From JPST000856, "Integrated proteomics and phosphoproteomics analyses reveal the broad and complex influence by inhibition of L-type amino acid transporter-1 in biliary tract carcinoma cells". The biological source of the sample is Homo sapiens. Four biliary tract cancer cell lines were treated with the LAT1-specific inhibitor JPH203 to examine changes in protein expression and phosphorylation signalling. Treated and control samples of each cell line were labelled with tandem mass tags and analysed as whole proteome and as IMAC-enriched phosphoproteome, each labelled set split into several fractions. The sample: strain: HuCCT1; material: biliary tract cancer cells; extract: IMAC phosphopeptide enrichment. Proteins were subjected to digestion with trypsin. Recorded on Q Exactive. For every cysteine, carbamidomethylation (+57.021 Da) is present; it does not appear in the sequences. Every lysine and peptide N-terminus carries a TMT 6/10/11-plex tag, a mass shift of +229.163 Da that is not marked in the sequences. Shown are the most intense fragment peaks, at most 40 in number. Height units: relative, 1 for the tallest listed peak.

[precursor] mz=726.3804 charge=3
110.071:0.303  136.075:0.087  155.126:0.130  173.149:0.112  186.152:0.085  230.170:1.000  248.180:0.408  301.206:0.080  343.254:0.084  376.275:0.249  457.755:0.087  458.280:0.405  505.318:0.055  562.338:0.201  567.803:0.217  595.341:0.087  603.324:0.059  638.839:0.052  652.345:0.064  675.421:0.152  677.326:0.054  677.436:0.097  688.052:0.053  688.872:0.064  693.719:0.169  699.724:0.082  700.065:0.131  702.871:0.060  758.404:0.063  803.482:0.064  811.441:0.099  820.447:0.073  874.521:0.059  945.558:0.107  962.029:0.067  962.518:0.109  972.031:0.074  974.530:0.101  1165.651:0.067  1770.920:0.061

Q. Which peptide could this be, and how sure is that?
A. IDHYRHT[+79.9663]AAQLGEK (99%)

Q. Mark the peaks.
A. 230.170 whole tag, 458.280 b2, 110.071 imm(H), 376.275 y1, 567.803 b7-H3PO4^2+, 562.338 y3, 693.719 p-H3PO4^3+, 675.421 y4, 945.558 y7, 811.441 y12-H3PO4^2+, 595.341 b3, 457.755 b5^2+, 136.075 imm(Y), 343.254 b1, 1165.651 y9-H3PO4, 803.482 y5, 758.404 b4, 702.871 b10-H3PO4^2+, 874.521 y6, 603.324 b8-H3PO4^2+, 505.318 y2, 638.839 b9-H3PO4^2+

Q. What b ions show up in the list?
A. b1, b2, b3, b4 and b5.

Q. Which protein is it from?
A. Solute carrier family 12 member 2 (SLC12A2, P55011), residues 224 to 237.

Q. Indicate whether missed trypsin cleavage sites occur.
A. 1, after R5.